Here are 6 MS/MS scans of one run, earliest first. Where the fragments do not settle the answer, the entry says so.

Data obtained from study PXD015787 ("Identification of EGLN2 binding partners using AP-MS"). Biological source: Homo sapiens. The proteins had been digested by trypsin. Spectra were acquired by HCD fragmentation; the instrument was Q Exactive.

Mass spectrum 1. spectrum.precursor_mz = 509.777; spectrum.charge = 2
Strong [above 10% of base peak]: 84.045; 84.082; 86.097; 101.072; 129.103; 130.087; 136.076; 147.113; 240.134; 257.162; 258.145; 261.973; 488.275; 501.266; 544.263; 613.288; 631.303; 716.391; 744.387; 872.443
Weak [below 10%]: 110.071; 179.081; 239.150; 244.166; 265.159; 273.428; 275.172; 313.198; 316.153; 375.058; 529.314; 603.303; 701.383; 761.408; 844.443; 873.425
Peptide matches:
  [Carbamyl]-LRC[Carbamidomethyl]ASIQK, 85%
Peak assignments:
84.045 Imm-Q-NH3
84.082 Imm-K-NH3
86.097 Imm-L/I
101.072 Imm-Q
129.103 a1
130.087 y1-NH3
147.113 y1
257.162 y2-H2O
258.145 y2-NH3
275.172 y2
313.198 b2
316.153 b5++
501.266 prec-NH3++
544.263 b4
603.303 a5
613.288 b5-H2O
631.303 b5
716.391 a6
744.387 b6
844.443 y7-H2O
872.443 b7

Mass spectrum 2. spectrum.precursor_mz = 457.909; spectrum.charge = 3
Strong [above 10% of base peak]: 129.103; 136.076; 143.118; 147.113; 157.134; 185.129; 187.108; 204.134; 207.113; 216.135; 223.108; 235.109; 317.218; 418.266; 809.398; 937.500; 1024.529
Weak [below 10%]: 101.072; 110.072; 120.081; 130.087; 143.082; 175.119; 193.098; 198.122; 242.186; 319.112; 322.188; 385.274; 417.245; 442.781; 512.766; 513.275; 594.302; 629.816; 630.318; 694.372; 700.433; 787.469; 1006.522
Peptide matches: unidentified

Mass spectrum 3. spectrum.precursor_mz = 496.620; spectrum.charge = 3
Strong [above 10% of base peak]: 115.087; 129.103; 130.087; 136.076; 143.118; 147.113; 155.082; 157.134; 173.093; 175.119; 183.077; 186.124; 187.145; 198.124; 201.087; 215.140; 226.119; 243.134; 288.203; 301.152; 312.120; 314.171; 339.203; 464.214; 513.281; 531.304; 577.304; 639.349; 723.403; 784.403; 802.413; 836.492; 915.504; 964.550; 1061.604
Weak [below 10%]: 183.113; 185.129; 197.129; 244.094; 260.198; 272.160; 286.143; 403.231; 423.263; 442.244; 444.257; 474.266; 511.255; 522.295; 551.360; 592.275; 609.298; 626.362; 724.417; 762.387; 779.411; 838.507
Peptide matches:
  IEAIPQID[Carbamidomethyl]KYLK, 60%
  IEAIPQIDK[Carbamidomethyl]YLK, 15%
Localization is not certain.
Peak assignments, assuming the first:
129.103 y1-H2O
130.087 y1-NH3
136.076 Imm-Y
147.113 y1
157.134 internal AI-CO
173.093 internal EA-CO
183.077 internal EA-H2O
185.129 internal AI
198.124 internal PQ-CO
201.087 internal EA
215.140 a2
226.119 internal PQ
243.134 b2
260.198 y2
286.143 internal ID[Carbamidomethyl]
301.152 internal D[Carbamidomethyl]K
314.171 b3
339.203 internal IPQ
423.263 y3
464.214 internal D[Carbamidomethyl]KY
474.266 y7-NH3++
511.255 internal PQID[Carbamidomethyl]
522.295 y8-H2O++
531.304 y8++
551.360 y4
577.304 internal ID[Carbamidomethyl]KY
639.349 internal PQID[Carbamidomethyl]K
723.403 y5
802.413 internal PQID[Carbamidomethyl]KY
836.492 y6
964.550 y7
1061.604 y8

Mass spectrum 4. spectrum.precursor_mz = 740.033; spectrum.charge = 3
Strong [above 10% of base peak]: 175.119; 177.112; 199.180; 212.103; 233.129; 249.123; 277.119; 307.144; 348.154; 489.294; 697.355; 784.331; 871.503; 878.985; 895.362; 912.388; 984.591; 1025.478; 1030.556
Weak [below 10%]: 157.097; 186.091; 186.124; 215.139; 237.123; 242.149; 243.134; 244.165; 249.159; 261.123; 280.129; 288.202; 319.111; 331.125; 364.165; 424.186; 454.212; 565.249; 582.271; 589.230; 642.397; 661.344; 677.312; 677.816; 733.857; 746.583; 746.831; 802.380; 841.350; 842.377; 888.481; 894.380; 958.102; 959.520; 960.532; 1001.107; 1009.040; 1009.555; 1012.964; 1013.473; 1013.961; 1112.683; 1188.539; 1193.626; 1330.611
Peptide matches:
  FEALEK[Carbamidomethyl]IAAYLQSDQFC[Carbamidomethyl]K, 55%
  FEALE[Carbamidomethyl]KIAAYLQSDQFC[Carbamidomethyl]K, 20%
Localization is not certain.
Peak assignments, assuming the first:
249.123 a2
277.119 b2
307.144 y2
331.125 internal QSD
348.154 b3
454.212 y3
565.249 y4-NH3
582.271 y4
784.331 y6
888.481 b7
894.380 y7-H2O
895.362 y7-NH3
912.388 y7
959.520 b8
1025.478 y8
1030.556 b9
1188.539 y9
1193.626 b10
1330.611 y11

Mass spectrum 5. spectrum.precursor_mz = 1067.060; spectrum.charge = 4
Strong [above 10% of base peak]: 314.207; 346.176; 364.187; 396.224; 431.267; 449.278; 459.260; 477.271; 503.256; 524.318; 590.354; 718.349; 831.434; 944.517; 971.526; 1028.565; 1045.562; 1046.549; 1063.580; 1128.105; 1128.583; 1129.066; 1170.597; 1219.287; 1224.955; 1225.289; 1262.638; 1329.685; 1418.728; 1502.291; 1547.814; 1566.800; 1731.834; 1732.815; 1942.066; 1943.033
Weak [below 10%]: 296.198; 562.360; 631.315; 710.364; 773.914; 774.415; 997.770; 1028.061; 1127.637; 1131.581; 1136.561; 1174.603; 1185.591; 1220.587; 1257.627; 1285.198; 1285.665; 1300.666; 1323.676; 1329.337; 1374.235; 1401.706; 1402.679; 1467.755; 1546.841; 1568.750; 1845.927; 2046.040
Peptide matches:
  YISLIYTNYEAGKDDYVKALPGQLKPFETLLSQNQGGK selected as M+3, 98%
Peak assignments:
296.198 internal ISL-H2O
314.207 internal ISL
346.176 b3-H2O
364.187 b3
396.224 internal LPGQ
449.278 a4
459.260 b4-H2O
477.271 b4
503.256 y5
524.318 internal PGQLK
562.360 a5
590.354 b5
631.315 y6
718.349 y7
773.914 y14++
774.415 y14++ M+1
831.434 y8
944.517 y9
971.526 y18++
1028.061 y19++
1028.565 y19++ M+1
1045.562 y10
1063.580 y20++
1127.637 y21++
1131.581 b9
1170.597 y32+++
1174.603 y11
1224.955 y33+++
1225.289 y33+++ M+1
1262.638 y34+++
1329.337 y36+++
1401.706 y13-NH3
1418.728 y13
1546.841 y14
1942.066 y18

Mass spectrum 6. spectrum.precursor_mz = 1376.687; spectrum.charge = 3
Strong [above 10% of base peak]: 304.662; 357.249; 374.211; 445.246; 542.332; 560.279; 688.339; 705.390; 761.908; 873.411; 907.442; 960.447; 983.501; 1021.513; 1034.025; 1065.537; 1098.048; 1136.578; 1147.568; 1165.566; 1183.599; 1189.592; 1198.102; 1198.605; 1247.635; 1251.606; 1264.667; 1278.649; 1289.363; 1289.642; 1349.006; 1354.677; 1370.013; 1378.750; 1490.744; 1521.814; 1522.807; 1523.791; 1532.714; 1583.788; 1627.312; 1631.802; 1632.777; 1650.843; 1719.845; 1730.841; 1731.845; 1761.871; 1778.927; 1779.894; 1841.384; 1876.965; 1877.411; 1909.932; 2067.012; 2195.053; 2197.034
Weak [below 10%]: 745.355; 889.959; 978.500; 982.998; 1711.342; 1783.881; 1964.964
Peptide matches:
  M[Oxidation]LLADQGQSWKEEVVTVETWQEGSLKASC[Carbamidomethyl]LYGQLPK selected as M+3, 95%
Peak assignments:
357.249 y3
374.211 b3
445.246 b4
542.332 y5
560.279 b5
688.339 b6
705.390 y6
745.355 b7
873.411 b8
889.959 y16++
907.442 b16-H2O++
960.447 b9
978.500 y8
982.998 y17++
983.501 y17++ M+1
1021.513 b18-H2O++
1065.537 y9
1098.048 y19++
1136.578 y10
1147.568 y20++
1165.566 b20-NH3++
1189.592 y21-NH3++
1198.102 y21++
1198.605 y21++ M+1
1247.635 y22++
1264.667 y11
1370.013 prec-NH3+++
1521.814 y14
1522.807 y14 M+1
1532.714 b13
1631.802 b14
1650.843 y15
1730.841 b15
1731.845 b15 M+1
1761.871 y16-NH3
1778.927 y16
1964.964 y17
2195.053 y19